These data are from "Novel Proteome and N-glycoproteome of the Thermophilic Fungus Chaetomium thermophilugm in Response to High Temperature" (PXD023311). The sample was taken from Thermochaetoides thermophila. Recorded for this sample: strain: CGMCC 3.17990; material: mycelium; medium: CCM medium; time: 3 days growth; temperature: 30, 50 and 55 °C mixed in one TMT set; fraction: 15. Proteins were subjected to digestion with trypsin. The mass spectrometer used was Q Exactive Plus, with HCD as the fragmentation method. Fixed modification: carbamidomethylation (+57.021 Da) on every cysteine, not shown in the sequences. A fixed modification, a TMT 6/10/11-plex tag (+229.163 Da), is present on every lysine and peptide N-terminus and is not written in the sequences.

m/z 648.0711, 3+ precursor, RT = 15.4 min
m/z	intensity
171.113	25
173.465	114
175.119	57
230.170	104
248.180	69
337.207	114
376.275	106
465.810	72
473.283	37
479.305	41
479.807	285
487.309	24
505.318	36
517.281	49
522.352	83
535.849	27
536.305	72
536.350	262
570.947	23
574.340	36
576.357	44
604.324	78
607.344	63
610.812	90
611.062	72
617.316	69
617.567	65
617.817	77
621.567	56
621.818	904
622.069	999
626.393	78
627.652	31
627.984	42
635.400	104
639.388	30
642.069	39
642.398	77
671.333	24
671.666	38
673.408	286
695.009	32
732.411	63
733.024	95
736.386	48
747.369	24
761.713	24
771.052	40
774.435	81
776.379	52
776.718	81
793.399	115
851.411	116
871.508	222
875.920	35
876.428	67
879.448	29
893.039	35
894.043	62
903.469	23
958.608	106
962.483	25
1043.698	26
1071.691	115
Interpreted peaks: 376.275 [y1 +K]; 505.318 [y2 +E]; 576.357 [y3 +A]; 673.408 [y4 +P]; 337.207 [y4^2+]; 871.508 [y6 +PT]; 958.608 [b5]; 479.807 [b5^2+]; 1071.691 [b6 +L]; 536.350 [b6^2+]; 635.400 [b8^2+ +PT]; 487.309 [y2-18]; 626.393 [b8-18^2+]; 1043.698 [a6]; 642.069 [parent-18^3+]; 642.398 [parent-17^3+]; 230.170 [intact tag]
Possible peptides: {"KVSGQLPTPAEK": 0.99}
Modified residues: only the fixed ones | Formula: C79[13C]12H155N18[15N]3O24 | Intensity explained: 32% | From protein: VASt domain-containing protein (CTHT_0038360, G0S8K0) | Position in protein: 707-718 | Species: Chaetomium thermophilum | Observed mass: 1941.191 Da